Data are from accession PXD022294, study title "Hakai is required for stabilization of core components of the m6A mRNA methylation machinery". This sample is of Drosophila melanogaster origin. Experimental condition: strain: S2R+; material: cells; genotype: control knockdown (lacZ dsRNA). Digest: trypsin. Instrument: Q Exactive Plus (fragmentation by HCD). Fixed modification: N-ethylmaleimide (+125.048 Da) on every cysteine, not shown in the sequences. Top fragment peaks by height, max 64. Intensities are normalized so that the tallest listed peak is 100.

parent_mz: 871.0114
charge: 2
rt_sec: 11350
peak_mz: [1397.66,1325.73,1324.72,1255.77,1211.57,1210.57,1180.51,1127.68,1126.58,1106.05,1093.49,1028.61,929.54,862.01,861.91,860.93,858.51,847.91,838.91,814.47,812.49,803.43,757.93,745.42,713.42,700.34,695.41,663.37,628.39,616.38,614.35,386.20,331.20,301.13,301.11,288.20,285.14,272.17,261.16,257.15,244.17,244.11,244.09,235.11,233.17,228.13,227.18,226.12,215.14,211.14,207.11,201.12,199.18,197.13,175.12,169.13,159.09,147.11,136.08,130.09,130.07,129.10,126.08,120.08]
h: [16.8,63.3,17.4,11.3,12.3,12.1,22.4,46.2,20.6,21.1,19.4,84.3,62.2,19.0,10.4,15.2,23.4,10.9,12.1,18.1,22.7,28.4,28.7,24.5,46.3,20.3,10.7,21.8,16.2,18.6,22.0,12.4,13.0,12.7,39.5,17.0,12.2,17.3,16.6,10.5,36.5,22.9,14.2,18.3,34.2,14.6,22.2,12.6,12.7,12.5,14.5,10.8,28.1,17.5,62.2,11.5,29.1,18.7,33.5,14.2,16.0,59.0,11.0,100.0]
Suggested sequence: LLGSDKVVALESQLLR, very strong
Modifications: none; Calculated mass: 1740.0145 Da; Explained intensity: 37%; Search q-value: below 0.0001; Protein: non-specific serine/threonine protein kinase (hppy, A1ZBH7); Taxon: Drosophila melanogaster; Residues the ladder does not order: G3-D5, S12-L14
Peaks accounted for:
* 175.12 = y1
* 199.18 = a2
* 227.18 = b2
* 288.20 = y2
* 614.35 = b6
* 616.38 = y5
* 628.39 = y11²⁺
* 695.41 = b7-H2O
* 713.42 = b7
* 745.42 = y6
* 757.93 = y14²⁺
* 812.49 = b8
* 814.47 = y15²⁺
* 858.51 = y7
* 862.01 = prec-H2O²⁺
* 929.54 = y8
* 1028.61 = y9
* 1127.68 = y10
* 1255.77 = y11